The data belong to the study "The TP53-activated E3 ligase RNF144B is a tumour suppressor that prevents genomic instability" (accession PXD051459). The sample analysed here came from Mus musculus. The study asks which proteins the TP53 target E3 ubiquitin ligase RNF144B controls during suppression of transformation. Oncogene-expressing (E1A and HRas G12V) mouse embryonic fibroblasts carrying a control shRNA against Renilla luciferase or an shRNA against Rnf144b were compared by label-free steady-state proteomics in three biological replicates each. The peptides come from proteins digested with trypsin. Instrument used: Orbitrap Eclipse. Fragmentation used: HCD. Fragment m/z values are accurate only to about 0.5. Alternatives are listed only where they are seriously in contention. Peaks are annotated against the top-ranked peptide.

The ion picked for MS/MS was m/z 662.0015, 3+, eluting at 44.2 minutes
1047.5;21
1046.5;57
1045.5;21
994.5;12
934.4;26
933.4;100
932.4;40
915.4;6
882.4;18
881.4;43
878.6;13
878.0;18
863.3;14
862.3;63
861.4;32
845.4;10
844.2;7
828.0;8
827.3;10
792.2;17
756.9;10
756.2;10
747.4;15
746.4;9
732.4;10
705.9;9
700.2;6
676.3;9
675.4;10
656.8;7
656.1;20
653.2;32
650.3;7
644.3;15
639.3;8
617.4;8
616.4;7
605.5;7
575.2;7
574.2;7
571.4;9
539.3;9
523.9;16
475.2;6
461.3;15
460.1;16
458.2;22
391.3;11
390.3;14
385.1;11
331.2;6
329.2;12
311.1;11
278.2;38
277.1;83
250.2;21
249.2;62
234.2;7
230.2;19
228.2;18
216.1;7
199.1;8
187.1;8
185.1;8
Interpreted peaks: 230.2 (b2); 331.2 (b3); 385.1 (b4-NH3); 458.2 (y4); 571.4 (y5); 574.2 (b6); 705.9 (y12^2+); 756.2 (y13^2+); 792.2 (y14^2+); 827.3 (y15^2+); 862.3 (b16^2+); 878.0 (y16^2+)
Match: TQTAATVEQC[+57.0215]SVHLPVSR
Est. probability: 99%
Precursor mass error: -0.9 ppm; Intensity explained: 17%; Backbone bonds with an ion: 8 of 17; Order not fixed by the main ion series: T1-Q2, V7-H13, P15-V16, S17-R18